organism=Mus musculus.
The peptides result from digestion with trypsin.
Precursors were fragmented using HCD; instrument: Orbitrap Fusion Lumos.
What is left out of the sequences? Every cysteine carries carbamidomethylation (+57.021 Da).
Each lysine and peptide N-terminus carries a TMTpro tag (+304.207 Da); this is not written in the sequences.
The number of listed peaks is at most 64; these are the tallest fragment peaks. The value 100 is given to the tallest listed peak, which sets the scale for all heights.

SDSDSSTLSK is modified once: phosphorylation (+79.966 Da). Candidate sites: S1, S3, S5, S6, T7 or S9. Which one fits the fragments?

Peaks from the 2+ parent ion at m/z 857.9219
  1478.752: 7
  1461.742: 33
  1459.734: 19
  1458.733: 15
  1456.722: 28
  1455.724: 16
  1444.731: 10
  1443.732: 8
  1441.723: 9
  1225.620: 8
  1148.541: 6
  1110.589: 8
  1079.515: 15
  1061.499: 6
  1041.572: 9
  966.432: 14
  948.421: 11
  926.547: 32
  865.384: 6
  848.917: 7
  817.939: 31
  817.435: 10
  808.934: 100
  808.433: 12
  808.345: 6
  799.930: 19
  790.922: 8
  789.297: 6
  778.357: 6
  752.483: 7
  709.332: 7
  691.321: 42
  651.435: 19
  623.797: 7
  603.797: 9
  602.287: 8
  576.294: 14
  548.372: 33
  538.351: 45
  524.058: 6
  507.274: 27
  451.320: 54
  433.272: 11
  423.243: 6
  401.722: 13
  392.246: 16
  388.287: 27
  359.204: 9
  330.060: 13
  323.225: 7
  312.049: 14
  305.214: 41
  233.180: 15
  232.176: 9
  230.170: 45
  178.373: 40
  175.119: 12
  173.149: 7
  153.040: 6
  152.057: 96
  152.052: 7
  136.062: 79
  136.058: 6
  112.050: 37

The fragment evidence, b1 at 392.246 and b2 at 507.274, agrees with S3 but not with S1. S3 fits b4 at 789.297, y6 at 926.547 and y7 at 1041.572; the alternative, S5, fails to. Fits S3, not S6: b4 at 789.297, y6 at 926.547 and y7 at 1041.572. The modification sits at S3, so the peptide is SDS[Phospho]DSSTLSK.

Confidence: 0.99
Fragment ions: 808.934 (precursor-H3PO4^2); 451.320 (y1); 538.351 (y2); 691.321 (b4-H3PO4); 305.214 (whole tag); 926.547 (y6); 507.274 (b2); 651.435 (y3); 392.246 (b1); 1079.515 (b8-H3PO4); 966.432 (b7-H3PO4); 576.294 (b3-H3PO4); 1041.572 (y7); 1225.620 (y9-H3PO4); 1110.589 (y8-H3PO4); 752.483 (y4); 848.917 (precursor-H2O^2); 789.297 (b4); 778.357 (b5-H3PO4); 865.384 (b6-H3PO4)